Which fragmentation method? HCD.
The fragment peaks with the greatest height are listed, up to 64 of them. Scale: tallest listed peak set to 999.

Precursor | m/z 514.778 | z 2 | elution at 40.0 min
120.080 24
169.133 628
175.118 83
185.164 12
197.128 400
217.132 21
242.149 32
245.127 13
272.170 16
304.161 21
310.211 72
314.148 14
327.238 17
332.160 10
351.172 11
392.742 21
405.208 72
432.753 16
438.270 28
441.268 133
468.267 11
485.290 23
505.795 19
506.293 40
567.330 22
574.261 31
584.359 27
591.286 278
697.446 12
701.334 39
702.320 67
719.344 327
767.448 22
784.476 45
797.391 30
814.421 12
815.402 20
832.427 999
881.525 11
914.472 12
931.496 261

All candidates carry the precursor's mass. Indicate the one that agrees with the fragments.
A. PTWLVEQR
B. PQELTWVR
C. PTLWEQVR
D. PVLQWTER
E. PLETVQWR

Answer: D, PVLQWTER. Matched ions (b and y): 2 for A, 2 for B, 2 for C, 10 for D and 2 for E.

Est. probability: 99%
Assignments:
| m/z | ion |
|---|---|
| 169.133 | a2 |
| 175.118 | y1 |
| 197.128 | b2 |
| 242.149 | int LQ |
| 304.161 | y2 |
| 310.211 | b3 |
| 351.172 | y5-H2O 2+ |
| 405.208 | y3 |
| 438.270 | b4 |
| 574.261 | y4-NH3 |
| 591.286 | y4 |
| 701.334 | y5-H2O |
| 702.320 | y5-NH3 |
| 719.344 | y5 |
| 814.421 | y6-H2O |
| 815.402 | y6-NH3 |
| 832.427 | y6 |
| 914.472 | y7-NH3 |
| 931.496 | y7 |